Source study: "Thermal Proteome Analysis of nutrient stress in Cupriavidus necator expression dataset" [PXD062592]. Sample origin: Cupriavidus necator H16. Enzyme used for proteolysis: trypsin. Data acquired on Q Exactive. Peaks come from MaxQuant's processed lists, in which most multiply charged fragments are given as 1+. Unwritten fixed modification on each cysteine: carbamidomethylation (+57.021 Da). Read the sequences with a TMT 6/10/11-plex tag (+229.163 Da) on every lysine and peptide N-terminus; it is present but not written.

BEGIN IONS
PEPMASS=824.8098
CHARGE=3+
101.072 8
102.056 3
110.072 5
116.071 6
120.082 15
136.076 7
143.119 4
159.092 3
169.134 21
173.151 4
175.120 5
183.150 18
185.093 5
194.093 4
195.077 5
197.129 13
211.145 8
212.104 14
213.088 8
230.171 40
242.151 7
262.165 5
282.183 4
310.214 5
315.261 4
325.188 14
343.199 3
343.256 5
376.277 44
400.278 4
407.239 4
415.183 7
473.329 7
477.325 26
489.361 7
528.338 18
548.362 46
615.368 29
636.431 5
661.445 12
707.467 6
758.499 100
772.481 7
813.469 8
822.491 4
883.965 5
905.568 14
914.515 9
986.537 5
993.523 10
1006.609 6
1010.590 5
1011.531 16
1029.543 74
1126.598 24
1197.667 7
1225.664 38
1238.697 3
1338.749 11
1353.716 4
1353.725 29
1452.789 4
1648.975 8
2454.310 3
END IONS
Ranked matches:
1) IGQSPTTDPVLQTFPIATK (prob. 99%)
Calculated mass: 2471.4041 Da
Precursor error: +1.4 ppm
Source protein: Efflux pump membrane transporter (acrB6, Q0K6E6)
Organism: Cupriavidus necator
Measured neutral mass: 2471.408 Da
Identified fragments: 376.277 y1; 477.325 y2; 548.362 y3; 661.445 y4; 758.499 y5; 905.568 y6; 1006.609 y7; 343.256 b1; 400.278 b2; 528.338 b3; 615.368 b4; 813.469 b6; 914.515 b7; 1029.543 b8; 1126.598 b9; 1225.664 b10; 1338.749 b11; 1011.531 b8-H2O; 315.261 a1; 1197.667 a10; 169.134 internal-PV-CO; 183.150 internal-PI-CO; 185.093 internal-SP; 197.129 internal-PV; 211.145 internal-PI; 213.088 internal-DP; 242.151 internal-LQ; 282.183 internal-PIA; 310.214 internal-PVL; 325.188 internal-LQT-H2O; 343.199 internal-LQT; 415.183 internal-PTTD; 101.072 immonium Q; 120.082 immonium F; 230.171 cleaved tag